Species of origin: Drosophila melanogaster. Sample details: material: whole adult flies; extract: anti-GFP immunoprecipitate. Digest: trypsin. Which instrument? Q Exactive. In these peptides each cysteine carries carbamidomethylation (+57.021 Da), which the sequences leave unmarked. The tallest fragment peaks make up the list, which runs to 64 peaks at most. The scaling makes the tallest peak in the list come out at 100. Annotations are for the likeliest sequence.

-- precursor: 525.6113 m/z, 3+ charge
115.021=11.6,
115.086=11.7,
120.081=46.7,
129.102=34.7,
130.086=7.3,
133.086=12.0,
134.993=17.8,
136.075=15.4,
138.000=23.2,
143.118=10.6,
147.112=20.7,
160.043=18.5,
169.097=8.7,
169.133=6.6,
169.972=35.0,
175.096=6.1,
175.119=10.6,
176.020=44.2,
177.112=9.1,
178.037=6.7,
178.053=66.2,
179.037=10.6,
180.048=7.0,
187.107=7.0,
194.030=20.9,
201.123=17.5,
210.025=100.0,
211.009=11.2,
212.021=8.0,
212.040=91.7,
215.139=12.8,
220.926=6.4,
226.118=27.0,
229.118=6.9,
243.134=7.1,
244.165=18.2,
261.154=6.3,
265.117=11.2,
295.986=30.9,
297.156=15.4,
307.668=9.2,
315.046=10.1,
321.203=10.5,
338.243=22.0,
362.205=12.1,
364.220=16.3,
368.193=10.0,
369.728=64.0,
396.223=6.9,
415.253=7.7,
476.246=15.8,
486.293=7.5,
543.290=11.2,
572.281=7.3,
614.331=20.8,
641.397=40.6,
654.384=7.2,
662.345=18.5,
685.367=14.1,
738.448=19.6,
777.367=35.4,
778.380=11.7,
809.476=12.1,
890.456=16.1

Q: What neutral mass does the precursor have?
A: 1573.812 Da, where the mass equals 3 times (m/z − 1.00728).

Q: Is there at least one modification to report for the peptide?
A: Negative.

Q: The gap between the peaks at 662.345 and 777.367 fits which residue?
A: Difference 115.022, in line with aspartate (D) (residue mass 115.027).

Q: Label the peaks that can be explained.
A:
y1 +K: 147.112
y2 +N: 261.154
y3 +T: 362.205
y4 +N: 476.246
y6 +SV: 662.345
y7 +D: 777.367
y8 +I: 890.456
b5: 543.290
b6 +A: 614.331
b7 +A: 685.367
y1-H2O: 129.102
y1-NH3: 130.086
y11-NH3 2+: 572.281
Imm-F: 120.081

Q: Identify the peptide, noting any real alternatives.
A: FGIPQAAIDSVNTNK
Conf.: 99%

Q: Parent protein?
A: Probable isocitrate dehydrogenase [NAD] subunit alpha, mitochondrial (Idh3a, Q9VWH4), residues 94 to 108.

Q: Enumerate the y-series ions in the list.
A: y1, y2, y3, y4, y6, y7 and y8.

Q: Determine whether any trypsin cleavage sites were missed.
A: None.

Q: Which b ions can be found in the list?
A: b5, b6 and b7.